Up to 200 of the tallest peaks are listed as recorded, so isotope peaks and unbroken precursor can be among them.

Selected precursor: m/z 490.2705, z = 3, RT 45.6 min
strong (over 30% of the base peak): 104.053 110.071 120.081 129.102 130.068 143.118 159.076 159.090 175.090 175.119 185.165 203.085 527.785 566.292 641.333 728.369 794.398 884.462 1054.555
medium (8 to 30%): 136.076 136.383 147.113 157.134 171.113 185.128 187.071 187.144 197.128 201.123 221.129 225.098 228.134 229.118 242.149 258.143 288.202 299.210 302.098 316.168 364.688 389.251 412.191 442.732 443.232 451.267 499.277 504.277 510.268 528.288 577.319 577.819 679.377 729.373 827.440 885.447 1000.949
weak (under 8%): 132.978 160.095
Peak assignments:
ion	m/z
y1 +R	175.12
y2 +L	288.20
y4 +SE	504.28
y5 +H	641.33
y6 +S	728.37
y6++	364.69
y7 +V	827.44
y8 +G	884.46
y8++	442.73
y9++ +L	499.28
y10 +G	1054.56
y10++	527.79
y11++ +V	577.32
b2 +MA	203.09
b3 +L	316.17
a2	175.09
int(GL-CO)	143.12
int(AL-CO)	157.13
int(GL)	171.11
int(AL)	185.13
int(SH)	225.10
int(GLG)	228.13
Imm-M	104.05
Imm-H	110.07
y8++ M+1	443.23
y10++ M+1	528.29
y6 M+1	729.37
Top candidate: MALVGLGVSHSELR
Posterior probability: 0.99
Mods: none | Calculated monoisotopic mass: 1467.7868 Da | Explained intensity: 59% | Backbone bonds with an ion: 11 of 13 | Neutral mass: 1467.790 Da

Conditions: Sample organism: Xenopus laevis. Digest: trypsin. MS/MS acquired on Q Exactive Plus.